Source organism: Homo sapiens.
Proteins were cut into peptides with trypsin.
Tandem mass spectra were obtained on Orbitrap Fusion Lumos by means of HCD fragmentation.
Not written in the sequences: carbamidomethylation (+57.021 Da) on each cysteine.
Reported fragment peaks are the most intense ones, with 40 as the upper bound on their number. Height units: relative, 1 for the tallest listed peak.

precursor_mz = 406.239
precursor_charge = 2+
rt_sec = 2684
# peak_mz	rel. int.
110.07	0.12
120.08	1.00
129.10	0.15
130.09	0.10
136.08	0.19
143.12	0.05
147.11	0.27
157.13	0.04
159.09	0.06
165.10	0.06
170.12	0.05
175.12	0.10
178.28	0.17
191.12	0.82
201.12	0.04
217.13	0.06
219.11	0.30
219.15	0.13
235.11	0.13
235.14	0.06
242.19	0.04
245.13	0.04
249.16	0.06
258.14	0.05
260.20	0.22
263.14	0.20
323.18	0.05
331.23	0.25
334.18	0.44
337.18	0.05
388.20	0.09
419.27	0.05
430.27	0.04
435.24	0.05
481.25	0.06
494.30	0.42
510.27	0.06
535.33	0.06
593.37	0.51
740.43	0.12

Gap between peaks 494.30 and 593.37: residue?
With a residue mass of 99.07, valine (V) matches the gap of 99.07.

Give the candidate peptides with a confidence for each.
AFVYAIK
How sure: 99%

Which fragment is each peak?
* 120.08 = imm(F)
* 129.10 = y1-H2O
* 130.09 = y1-NH3
* 136.08 = imm(Y)
* 147.11 = y1
* 191.12 = a2
* 219.11 = b2
* 235.11 = YA internal
* 235.14 = VY-CO internal
* 242.19 = y2-H2O
* 260.20 = y2
* 263.14 = VY internal
* 331.23 = y3
* 334.18 = VYA internal
* 481.25 = b4
* 494.30 = y4
* 593.37 = y5
* 740.43 = y6

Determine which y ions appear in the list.
y1, y2, y3, y4, y5 and y6.